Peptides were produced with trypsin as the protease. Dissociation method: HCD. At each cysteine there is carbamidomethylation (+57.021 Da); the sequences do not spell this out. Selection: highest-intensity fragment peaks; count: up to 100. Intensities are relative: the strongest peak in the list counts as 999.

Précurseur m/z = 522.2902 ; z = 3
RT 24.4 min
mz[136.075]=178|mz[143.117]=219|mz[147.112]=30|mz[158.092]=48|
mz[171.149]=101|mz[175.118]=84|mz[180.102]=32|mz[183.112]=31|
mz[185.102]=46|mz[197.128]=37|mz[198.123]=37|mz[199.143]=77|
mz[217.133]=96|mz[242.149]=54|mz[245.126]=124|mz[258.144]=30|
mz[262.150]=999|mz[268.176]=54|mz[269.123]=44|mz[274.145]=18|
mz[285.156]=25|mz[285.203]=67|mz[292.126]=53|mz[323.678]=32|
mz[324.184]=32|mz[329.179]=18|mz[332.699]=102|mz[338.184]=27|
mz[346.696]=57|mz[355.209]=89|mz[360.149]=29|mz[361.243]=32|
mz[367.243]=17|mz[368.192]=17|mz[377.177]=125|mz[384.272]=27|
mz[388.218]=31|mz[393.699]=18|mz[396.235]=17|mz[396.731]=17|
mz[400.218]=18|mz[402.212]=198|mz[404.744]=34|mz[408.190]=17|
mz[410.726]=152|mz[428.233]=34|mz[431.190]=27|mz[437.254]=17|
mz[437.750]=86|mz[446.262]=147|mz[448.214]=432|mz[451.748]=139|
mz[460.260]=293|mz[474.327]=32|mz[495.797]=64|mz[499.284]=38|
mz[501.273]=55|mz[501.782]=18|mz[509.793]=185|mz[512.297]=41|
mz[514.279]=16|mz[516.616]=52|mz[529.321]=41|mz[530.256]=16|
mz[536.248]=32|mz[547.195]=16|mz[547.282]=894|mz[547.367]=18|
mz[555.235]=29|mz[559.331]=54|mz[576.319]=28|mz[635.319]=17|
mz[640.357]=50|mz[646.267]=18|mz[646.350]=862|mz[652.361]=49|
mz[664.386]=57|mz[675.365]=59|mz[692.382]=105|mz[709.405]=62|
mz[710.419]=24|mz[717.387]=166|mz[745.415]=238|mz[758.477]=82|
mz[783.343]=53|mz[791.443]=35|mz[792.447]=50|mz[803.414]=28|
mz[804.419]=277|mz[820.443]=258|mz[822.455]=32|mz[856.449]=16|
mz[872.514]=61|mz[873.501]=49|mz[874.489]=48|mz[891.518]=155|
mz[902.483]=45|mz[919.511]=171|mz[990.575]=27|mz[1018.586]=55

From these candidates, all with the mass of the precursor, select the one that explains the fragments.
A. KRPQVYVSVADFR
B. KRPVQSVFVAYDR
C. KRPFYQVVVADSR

Answer: C, KRPFYQVVVADSR.

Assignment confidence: 99%
Labelled peaks: 136.075 is imm Y; 158.092 is y(1)-NH3+; 171.149 is int VV-CO; 175.118 is y(1)+; 199.143 is int VV; 245.126 is y(2)-NH3+; 262.150 is y(2)+; 268.176 is b(2)-NH3+; 274.145 is y(5)++; 285.203 is b(2)+; 292.126 is int YQ; 323.678 is y(6)++; 338.184 is b(5)-NH3++; 346.696 is b(5)++; 360.149 is y(3)-NH3+; 377.177 is y(3)+; 402.212 is b(6)-NH3++; 408.190 is int PFY; 410.726 is b(6)++; 428.233 is y(8)-H2O++; 431.190 is y(4)-NH3+; 448.214 is y(4)+; 451.748 is b(7)-NH3++; 460.260 is b(7)++; 509.793 is b(8)++; 512.297 is b(4)-NH3+; 516.616 is precursor-NH3+++; 529.321 is b(4)+; 530.256 is y(5)-NH3+; 536.248 is int PFYQ; 547.282 is y(5)+; 559.331 is b(9)++; 635.319 is int PFYQV; 646.350 is y(6)+; 652.361 is b(11)++; 664.386 is a(5)+; 675.365 is b(5)-NH3+; 692.382 is b(5)+; 745.415 is y(7)+; 792.447 is a(6)+; 803.414 is b(6)-NH3+; 820.443 is b(6)+; 856.449 is y(8)-NH3+; 891.518 is a(7)+; 902.483 is b(7)-NH3+; 919.511 is b(7)+; 1018.586 is b(8)+